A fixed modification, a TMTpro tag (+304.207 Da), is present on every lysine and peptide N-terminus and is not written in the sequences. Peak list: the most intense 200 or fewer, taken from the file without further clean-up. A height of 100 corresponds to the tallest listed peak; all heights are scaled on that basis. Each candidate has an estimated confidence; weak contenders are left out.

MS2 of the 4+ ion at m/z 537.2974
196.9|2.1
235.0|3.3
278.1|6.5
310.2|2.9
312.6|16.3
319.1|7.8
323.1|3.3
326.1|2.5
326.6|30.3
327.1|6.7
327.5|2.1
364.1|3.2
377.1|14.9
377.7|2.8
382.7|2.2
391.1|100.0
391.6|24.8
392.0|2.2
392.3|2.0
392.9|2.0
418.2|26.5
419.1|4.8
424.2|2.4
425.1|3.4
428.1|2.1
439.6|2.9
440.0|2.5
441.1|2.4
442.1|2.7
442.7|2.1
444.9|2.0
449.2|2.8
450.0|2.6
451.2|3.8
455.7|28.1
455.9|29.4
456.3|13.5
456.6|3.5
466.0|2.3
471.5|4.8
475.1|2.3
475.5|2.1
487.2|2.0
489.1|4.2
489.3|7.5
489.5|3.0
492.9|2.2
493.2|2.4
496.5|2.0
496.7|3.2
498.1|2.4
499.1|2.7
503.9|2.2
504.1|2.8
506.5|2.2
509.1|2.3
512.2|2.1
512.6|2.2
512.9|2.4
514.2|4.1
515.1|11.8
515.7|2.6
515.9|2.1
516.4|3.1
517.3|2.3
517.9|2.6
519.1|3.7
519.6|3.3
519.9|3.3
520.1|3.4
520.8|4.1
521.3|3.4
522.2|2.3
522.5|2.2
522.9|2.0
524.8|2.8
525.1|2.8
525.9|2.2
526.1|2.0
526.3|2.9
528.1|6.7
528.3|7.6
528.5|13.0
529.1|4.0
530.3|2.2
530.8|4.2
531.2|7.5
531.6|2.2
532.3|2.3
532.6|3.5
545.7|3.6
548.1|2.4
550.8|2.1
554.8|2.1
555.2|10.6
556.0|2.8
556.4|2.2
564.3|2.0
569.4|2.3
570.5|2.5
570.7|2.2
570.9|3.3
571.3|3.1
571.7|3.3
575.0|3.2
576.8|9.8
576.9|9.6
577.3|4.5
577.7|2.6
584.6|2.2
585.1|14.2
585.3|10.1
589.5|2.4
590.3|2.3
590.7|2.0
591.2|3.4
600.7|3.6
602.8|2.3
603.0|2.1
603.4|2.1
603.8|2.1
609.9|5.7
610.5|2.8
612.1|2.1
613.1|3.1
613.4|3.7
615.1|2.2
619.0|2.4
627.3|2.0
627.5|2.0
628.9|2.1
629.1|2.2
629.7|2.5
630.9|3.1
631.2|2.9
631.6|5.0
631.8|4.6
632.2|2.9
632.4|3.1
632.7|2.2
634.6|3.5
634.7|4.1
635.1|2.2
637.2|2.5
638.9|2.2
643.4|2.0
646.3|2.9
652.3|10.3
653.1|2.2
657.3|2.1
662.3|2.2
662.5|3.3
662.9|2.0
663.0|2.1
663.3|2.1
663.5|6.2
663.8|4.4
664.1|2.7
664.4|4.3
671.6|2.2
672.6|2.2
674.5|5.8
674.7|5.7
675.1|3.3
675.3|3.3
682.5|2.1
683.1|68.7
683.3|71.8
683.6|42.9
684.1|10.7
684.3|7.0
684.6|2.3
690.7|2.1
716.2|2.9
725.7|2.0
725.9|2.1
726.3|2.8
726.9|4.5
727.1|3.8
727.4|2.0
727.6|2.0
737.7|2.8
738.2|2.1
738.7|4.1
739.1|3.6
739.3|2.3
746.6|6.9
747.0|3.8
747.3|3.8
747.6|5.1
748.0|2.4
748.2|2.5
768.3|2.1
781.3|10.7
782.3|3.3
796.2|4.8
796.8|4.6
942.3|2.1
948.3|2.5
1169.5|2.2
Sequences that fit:
  IPHEPVINSSNVHVGSR | 99%
Modified residues: only the fixed ones | Molecular formula: C87[13C]7H153N27[15N]2O28 | Precursor error: -0.5 ppm | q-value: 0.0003 | Protein: Zinc finger protein 638 (ZNF638, Q14966) | Protein's organism: Homo sapiens | Precursor neutral mass: 2145.160 Da | Residues the ladder does not order: I1-P2, P5-V6, N8-S10, N11-V12, H13-V14, G15-R17
Fragment matches: y3 at 319.1 | b3(2+) at 326.6 | b4(2+) at 391.1 | y4 or b1 at 418.2 | y13(3+) at 455.9 | b2 at 515.1 | y10(2+) at 528.5 | y5 at 555.2 | y11(2+) at 585.1 | b3 at 652.3 | b3 iso1 at 653.1 | y13(2+) at 683.3 | y7 at 768.3 | b4 at 781.3 | b4 iso1 at 782.3 | y11 at 1169.5

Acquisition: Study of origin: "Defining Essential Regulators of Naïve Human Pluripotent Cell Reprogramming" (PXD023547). Derived from Homo sapiens. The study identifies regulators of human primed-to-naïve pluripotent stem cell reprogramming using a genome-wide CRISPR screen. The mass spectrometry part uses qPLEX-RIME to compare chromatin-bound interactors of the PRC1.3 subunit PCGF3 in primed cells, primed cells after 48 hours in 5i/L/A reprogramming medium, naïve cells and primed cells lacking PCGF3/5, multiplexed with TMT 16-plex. The sample: material: pluripotent stem cell chromatin; extract: anti-PCGF3+5 chromatin immunoprecipitation (RIME). Protease for the digest: trypsin. Instrument: Orbitrap Fusion Lumos; fragmentation: CID. Fragments were measured at unit resolution, so match them within 0.5 m/z.